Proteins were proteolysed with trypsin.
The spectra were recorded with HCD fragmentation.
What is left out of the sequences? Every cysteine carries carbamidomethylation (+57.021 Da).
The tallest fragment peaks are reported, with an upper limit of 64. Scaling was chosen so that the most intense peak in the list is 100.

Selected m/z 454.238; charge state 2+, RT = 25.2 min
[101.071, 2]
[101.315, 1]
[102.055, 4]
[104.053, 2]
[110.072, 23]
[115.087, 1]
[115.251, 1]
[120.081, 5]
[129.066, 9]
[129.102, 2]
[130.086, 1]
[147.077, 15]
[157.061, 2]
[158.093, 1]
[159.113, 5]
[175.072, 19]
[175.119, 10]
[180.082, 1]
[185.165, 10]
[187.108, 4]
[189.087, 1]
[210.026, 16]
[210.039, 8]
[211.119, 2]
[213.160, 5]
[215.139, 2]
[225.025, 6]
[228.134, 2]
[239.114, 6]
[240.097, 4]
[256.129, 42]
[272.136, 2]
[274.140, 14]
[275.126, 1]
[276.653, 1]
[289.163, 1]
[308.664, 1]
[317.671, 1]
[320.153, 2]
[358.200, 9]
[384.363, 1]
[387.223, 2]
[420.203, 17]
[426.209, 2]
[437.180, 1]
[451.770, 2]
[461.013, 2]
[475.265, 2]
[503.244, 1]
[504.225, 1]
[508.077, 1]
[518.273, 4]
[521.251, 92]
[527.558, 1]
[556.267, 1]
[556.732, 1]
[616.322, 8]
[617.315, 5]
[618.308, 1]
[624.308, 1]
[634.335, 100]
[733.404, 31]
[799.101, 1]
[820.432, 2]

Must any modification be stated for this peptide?
No modifications to list.

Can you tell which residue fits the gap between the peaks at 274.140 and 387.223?
That is a gap of 113.083, so it matches leucine or isoleucine (L/I) (residue mass 113.084).

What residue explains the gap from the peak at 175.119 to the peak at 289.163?
Measured gap 114.044 versus residue mass 114.043: a match to asparagine (N).

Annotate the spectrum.
634.335 [y5]; 521.251 [y4]; 256.129 [b3-H2O]; 733.404 [y6]; 175.072 [b2]; 420.203 [y3]; 147.077 [a2]; 274.140 [b3]; 175.119 [y1]; 185.165 [int. VL-CO]; 358.200 [y6-H2O++]; 616.322 [y5-H2O]; 617.315 [y5-NH3]; 159.113 [int. SV-CO]; 213.160 [int. VL]; 187.108 [int. SV]; 272.136 [y2-NH3]; 157.061 [b2-H2O]; 387.223 [b4]; 104.053 [imm M]; 215.139 [int. LT]; 820.432 [y7]; 289.163 [y2]; 317.671 [y5++]; 308.664 [y5-H2O++]; 503.244 [y4-H2O]; 158.093 [y1-NH3]; 504.225 [y4-NH3]

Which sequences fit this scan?
SSVLTMNR (prob. 99%)

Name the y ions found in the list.
y1, y2, y3, y4, y5, y6 and y7.

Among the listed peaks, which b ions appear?
b2, b3 and b4.

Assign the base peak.
Ion y5 is the peak at m/z 634.335: the last 5 residues (LTMNR), charge 1+.